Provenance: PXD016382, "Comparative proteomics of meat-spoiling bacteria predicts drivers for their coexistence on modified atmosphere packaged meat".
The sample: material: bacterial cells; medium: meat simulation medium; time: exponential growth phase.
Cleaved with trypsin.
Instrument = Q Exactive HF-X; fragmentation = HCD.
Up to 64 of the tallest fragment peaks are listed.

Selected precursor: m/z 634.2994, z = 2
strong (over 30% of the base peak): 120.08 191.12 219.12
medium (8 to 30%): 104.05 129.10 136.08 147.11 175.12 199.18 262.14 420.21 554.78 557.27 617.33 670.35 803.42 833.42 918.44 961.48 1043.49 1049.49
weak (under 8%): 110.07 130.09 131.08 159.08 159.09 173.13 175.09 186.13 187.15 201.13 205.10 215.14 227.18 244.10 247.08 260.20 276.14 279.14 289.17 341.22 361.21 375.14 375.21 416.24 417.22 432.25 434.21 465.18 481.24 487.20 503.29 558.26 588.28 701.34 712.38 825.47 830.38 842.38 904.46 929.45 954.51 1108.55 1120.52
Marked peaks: 147.11 -> y1 | 262.14 -> y2 | 361.21 -> y3 | 432.25 -> y4 | 503.29 -> y5 | 617.33 -> y6 | 803.42 -> y7 | 918.44 -> y8 | 1049.49 -> y9 | 1120.52 -> y10 | 219.12 -> b2 | 465.18 -> b4 | 129.10 -> y1-H2O | 130.09 -> y1-NH3 | 191.12 -> a2 | 247.08 -> internal-MD | 487.20 -> internal-DWNA | 104.05 -> Imm-M | 120.08 -> Imm-F | 159.09 -> Imm-W
First choice: FAMDWNAAVDK
ID confidence: very high
Formula: C57H82N14O17S
Calculated monoisotopic mass: 1266.5703 Da
Precursor error: +11.0 ppm
Explained intensity: 58%
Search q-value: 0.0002
Protein: Cardiolipin synthase (cls, A0AAW9KB43)
Protein positions: 273-283
Measured neutral mass: 1266.584 Da